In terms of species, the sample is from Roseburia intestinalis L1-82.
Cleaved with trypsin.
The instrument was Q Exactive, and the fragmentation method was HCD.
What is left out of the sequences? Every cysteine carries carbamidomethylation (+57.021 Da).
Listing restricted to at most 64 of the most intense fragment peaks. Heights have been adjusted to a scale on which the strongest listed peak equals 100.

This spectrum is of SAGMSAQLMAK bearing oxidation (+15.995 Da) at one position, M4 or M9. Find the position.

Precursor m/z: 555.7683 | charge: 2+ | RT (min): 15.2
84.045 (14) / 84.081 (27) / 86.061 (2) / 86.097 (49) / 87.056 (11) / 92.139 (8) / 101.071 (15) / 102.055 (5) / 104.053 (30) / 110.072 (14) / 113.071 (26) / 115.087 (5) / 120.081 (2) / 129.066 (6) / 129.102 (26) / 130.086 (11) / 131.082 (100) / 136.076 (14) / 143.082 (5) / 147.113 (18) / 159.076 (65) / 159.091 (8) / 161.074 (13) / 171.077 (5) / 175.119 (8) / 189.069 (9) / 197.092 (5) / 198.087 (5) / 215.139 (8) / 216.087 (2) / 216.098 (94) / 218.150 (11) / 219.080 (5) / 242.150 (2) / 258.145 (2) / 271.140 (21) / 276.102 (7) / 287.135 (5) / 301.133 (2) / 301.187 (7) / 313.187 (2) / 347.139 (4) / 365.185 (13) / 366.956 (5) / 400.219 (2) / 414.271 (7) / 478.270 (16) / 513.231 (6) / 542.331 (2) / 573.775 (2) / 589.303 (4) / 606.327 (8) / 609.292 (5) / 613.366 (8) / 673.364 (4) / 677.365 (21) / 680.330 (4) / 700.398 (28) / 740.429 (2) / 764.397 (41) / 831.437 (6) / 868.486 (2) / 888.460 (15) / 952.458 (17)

The site is M9, that is, SAGMSAQLM[+15.9949]AK. M9 accounts for y4 at 478.270, y6 at 677.365 and y7 at 764.397, which M4 cannot do.

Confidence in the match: 99%
Fragment ions: a2 (131.08) | b3 (216.10) | b2 (159.08) | L/I immonium (86.10) | y7 (764.40) | M immonium (104.05) | y7-CH4SO (700.40) | K-NH3 immonium (84.08) | y1-H2O (129.10) | y6 (677.37) | y1 (147.11) | y9 (952.46) | y4 (478.27) | y9-CH4SO (888.46) | Q immonium (101.07) | Q-NH3 immonium (84.05) | int GM-CO (161.07) | y3 (365.19) | y2 (218.15) | y1-NH3 (130.09) | int GM (189.07) | y5 (606.33) | y6-CH4SO (613.37) | y3-CH4SO (301.19) | int GMS (276.10) | y4-CH4SO (414.27) | int AG (129.07) | y8-CH4SO (831.44) | int SAQ (287.14) | int MS (219.08) | b3-H2O (198.09) | y5-NH3 (589.30) | b4 (347.14) | int SAQL (400.22) | int QL (242.15) | int AQL (313.19) | y5-CH4SO (542.33)